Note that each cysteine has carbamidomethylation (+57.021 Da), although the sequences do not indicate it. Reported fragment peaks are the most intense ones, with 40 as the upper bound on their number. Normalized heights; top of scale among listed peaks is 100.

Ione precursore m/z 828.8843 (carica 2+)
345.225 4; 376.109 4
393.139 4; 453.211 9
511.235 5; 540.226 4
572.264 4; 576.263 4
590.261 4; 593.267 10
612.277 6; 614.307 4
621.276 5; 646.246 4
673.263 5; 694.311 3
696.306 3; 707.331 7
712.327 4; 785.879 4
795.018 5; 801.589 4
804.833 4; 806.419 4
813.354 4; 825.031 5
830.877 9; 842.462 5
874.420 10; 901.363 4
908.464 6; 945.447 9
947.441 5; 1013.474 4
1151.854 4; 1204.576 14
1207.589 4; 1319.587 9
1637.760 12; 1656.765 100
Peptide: SHLDGTTPVCEDIGR, fairly confident
Formula: C67H109N21O26S
Monoisotopic mass: 1655.7573 Da
Share of listed intensity explained: 53%
Bond coverage: 4 of 14
Protein: Cytochrome b-c1 complex subunit 1, mitochondrial (Uqcrc1, Q9CZ13)
Location: 401-415
Cleavage: one end was not made by the enzyme
Interpreted peaks: 345.23 [y3], 945.45 [y8], 1204.58 [y11], 1319.59 [y12], 453.21 [b4], 712.33 [b7], 572.26 [y5-NH3], 593.27 [b6-H2O], 694.31 [b7-H2O], 590.26 [b11-H2O 2+], 1656.77 [p]

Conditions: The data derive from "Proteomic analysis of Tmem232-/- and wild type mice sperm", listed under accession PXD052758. The sample is from Mus musculus. Sample conditions: material: sperm from caudal epididymis; time: 8 weeks old; multiplexed genotypes: Tmem232 knockout and wild type. Enzyme used for proteolysis: trypsin. MS instrument: timsTOF Pro. Fragment m/z values are singly charged equivalents where a charge could be assigned, and as recorded otherwise.